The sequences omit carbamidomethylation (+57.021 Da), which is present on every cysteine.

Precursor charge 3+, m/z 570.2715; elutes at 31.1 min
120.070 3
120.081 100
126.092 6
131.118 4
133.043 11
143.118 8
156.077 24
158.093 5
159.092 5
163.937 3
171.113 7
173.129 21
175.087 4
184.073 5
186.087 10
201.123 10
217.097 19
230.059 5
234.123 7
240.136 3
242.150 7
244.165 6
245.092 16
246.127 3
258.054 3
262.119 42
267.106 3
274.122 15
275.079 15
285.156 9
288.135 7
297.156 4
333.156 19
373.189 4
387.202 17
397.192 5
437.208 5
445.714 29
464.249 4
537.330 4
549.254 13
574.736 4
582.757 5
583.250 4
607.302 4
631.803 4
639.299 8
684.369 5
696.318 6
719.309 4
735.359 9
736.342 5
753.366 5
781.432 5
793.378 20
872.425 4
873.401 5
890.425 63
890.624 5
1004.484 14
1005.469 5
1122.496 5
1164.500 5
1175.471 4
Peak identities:
120.08 → imm(F)
890.43 → y(7)
262.12 → b(2)
445.71 → y(7)^2+
156.08 → y(1)
793.38 → y(6)
333.16 → b(3)
245.09 → b(2)-NH3
274.12 → int(LC)
275.08 → int(CN)
1004.48 → y(8)
549.25 → y(4)
133.04 → imm(C(cam))
186.09 → int(NA)
285.16 → int(NAV)
735.36 → int(PPFHQQ)
143.12 → int(AV-CO)
639.30 → y(10)^2+
234.12 → a(2)
171.11 → int(AV)
696.32 → y(5)
397.19 → y(6)^2+
582.76 → y(9)^2+
1164.50 → y(9)
158.09 → int(NA-CO)
873.40 → y(7)-NH3
437.21 → y(7)-NH3^2+
607.30 → int(PPFHQ)
373.19 → int(VLC)
246.13 → int(LC-CO)
267.11 → y(2)-NH3
ID: FNAVLCNPPFHQQH (99%)
PTMs: only the fixed ones
Precursor mass error: -0.8 ppm
Explained intensity: 71%
Bonds covered: 10 of 13
Species: Escherichia coli
Observed mass: 1707.793 Da

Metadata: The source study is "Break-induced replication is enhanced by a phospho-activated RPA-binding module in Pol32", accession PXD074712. Organisms in this study: Escherichia coli and Saccharomyces cerevisiae. Sample conditions: material: recombinant Trx-Pol32 RBM (aa 248-264) fusion protein expressed in E. coli; treatment: in vitro kinase reaction with TAP-tagged Cdc5. Proteins were cut into peptides with trypsin. The spectra come from Orbitrap Exploris 480, and fragmentation was by HCD.